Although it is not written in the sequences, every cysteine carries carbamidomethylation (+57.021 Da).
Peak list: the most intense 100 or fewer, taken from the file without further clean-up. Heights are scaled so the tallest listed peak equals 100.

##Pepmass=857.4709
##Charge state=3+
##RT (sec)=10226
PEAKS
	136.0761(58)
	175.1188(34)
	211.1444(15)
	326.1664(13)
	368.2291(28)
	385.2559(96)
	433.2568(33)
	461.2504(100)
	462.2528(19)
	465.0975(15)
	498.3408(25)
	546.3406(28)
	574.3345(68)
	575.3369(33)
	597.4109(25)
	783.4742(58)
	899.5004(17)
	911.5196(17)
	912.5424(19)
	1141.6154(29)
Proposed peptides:
1) (-17.03)-QVLHIPLDIELYNQQGEVIPLR 0.90
Formula: C118H188N30O34
Intensity explained: 94%
Cleavages seen: 10 of 21
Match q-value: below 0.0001
Measured neutral mass: 2569.391 Da
Stretches of unproven order: Q1-H4, P6-D8, I9-E10, L11-Q14, G16-E17, P20-L21
Explained peaks: 461.2504: b4; 385.2559: y3; 574.3345: b5; 783.4742: y7; 136.0761: imm Y; 175.1188: y1; 433.2568: a4; 575.3369: b5 13C; 1141.6154: b10; 546.3406: a5; 368.2291: y3-NH3; 498.3408: y4; 597.4109: y5; 462.2528: b4 13C; 911.5196: y8; 899.5004: b8; 211.1444: internal IP

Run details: Species listed for the study: Candida albicans and Proteus mirabilis HI4320. Recorded for this sample: strain: HI4320; medium: KBM cell culture medium; treatment: none (unconditioned medium); time: 5 h. Proteolytic enzyme: trypsin. Spectra from Q Exactive HF.